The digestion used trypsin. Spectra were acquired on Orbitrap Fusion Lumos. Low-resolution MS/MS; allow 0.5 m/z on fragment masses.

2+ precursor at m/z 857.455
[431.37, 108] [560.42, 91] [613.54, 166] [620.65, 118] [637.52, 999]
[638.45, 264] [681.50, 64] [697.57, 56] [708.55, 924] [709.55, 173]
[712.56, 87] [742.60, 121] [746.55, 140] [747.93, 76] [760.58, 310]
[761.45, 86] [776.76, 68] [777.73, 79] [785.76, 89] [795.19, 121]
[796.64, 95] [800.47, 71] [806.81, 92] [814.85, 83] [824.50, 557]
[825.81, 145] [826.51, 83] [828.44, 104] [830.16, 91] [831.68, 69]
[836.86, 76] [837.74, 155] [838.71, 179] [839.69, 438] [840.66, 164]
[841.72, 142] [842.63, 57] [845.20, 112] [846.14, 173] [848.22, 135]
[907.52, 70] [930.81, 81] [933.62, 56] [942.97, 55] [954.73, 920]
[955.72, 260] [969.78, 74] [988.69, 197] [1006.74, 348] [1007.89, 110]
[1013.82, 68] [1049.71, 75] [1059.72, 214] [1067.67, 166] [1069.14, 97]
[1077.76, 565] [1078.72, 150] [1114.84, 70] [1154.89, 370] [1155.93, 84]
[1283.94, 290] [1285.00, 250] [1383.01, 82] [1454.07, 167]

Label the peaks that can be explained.
ion	m/z
y5	637.52
y6	708.55
y8	954.73
y9	1067.67
y10	1154.89
y11	1283.94
y12	1383.01
y13	1454.07
b4	431.37
b5	560.42
b7	760.58
b9	1006.74
b10	1077.76
b7-H2O	742.60
b9-H2O	988.69
b10-H2O	1059.72
a8	831.68
y5 isotope	638.45
y6 isotope	709.55
b7 isotope	761.45
y8 isotope	955.72
b9 isotope	1007.89
b10 isotope	1078.72
y10 isotope	1155.93
y11 isotope	1285.00

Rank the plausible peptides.
1. LM[+15.9949]AVESLVFAPFFAR (prob. 0.99)

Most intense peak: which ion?
The peak at m/z 637.52 is assigned to y5, which represents the last 5 residues (PFFAR), charge 1+.

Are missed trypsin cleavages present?
No missed sites.

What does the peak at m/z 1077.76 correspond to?
The peak at m/z 1077.76 is the ion b10, which here means the first 10 residues (LMAVESLVFA), charge 1+.